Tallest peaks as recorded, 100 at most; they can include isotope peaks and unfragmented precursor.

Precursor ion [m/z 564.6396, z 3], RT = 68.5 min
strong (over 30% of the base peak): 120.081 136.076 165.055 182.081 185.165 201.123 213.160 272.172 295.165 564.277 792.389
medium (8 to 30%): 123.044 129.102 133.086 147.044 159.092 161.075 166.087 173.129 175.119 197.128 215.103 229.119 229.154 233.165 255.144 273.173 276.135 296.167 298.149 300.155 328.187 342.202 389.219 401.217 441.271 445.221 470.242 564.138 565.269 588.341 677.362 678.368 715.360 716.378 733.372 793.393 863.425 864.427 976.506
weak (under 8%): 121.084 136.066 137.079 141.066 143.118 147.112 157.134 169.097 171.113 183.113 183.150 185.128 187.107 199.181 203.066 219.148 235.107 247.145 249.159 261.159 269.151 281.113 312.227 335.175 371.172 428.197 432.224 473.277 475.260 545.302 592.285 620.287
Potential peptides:
- VDILFQLADLYEPR (0.99)
Modified residues: none; Matched intensity: 51%; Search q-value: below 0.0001; Protein: Electrogenic aspartate/glutamate antiporter SLC25A13, mitochondrial (Slc25a13, Q9QXX4); Residues: 269-282; Species: Mus musculus; Measured neutral mass: 1690.897 Da
Ions assigned:
y1 175.119
y2 272.172
y3 401.217
y5 677.362
y6 792.389
y7 863.425
y8 976.506
b2 215.103
b3 328.187
b4 441.271
b5 588.341
y2-NH3 255.144
a2 187.107
internal LA-CO 157.134
internal LA 185.128
internal DI-CO 201.123
internal DI 229.119
internal LF-CO 233.165
internal LF 261.159
internal FQ 276.135
internal LAD 300.155
internal DIL 342.202
internal LFQ 389.219
imm(F) 120.081
imm(Y) 136.076
imm(F)+i 121.084
imm(Y)+i 137.079
y2+i 273.173
y5+i 678.368
y6+i 793.393
y7+i 864.427

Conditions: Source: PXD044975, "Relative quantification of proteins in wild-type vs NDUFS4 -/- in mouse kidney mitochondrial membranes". The sample derives from Mus musculus. Experimental condition: material: kidney mitochondrial membranes; genotype: wild type; health: healthy; time: age 4-5 weeks. Digest: trypsin. The instrument in this experiment was Q Exactive HF; ions were fragmented by HCD.